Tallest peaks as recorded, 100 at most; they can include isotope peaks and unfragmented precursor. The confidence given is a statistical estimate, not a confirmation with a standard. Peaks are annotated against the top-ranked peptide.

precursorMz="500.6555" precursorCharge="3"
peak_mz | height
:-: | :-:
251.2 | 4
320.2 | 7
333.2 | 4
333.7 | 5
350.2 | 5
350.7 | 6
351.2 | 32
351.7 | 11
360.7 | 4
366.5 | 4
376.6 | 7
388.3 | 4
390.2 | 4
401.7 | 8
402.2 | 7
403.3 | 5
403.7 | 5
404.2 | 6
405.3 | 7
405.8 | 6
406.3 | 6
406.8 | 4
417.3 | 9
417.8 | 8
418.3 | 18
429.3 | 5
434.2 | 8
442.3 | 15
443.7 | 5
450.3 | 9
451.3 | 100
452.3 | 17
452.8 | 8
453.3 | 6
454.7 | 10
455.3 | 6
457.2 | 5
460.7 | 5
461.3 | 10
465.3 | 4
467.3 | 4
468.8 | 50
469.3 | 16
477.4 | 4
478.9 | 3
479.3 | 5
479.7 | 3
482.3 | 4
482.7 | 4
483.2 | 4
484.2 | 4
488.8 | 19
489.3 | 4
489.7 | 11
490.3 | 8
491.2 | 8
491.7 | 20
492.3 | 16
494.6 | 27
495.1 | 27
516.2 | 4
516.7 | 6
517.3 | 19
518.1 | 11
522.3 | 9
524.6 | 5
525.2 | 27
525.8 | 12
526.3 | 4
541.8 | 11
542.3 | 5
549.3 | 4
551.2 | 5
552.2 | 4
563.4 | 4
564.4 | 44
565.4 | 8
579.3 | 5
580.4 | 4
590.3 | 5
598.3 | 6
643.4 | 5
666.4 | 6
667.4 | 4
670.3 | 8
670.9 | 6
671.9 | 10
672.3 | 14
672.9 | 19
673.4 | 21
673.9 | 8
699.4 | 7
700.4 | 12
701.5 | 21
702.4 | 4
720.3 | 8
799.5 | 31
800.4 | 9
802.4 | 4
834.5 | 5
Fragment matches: y1 +K[TMTpro] (451.3) | y2 +L (564.4) | y3 +H (701.5) | y7^2 (541.8) | b1 +[TMTpro]-I (418.3) | b3 +PQ (643.4) | b4 +G (700.4) | b5 +V (799.5) | b6^2 +H (468.8) | b7^2 +L (525.2) | b4^2 or y3^2 (351.2) | y1+i (452.3) | y2+i (565.4) | y3+i (702.4)
Possible sequences:
  [TMTpro]-IPQGVHLK[TMTpro] [firm]
Elemental formula: C57[13C]14H120N14[15N]4O16
Monoisotopic mass: 1498.9481 Da
Precursor error: -2.3 ppm
Explained intensity: 36%
Bond coverage: 6 of 7
Source protein: DNA transposase THAP9 (THAP9, Q9H5L6)

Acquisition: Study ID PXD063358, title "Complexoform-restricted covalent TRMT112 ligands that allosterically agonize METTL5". Source species: Homo sapiens. Sample conditions: strain: Ramos; material: cells; extract: streptavidin enrichment of probe-labelled proteins (protein-directed ABPP); method: TMT multiplex, MS3, Orbitrap; multiplexed conditions: DMSO or competitors FWG-1A, FWG-1B, FWG-2A, FWG-2B (50 µM, 3 h) followed by alkyne probes FWG-3A, FWG-3B, FWG-4A, FWG-4B (10 µM, 1 h); fraction: 09. For digestion, trypsin was used. Dissociation method: CID. The fragment scans are low resolution (about ±0.5 m/z).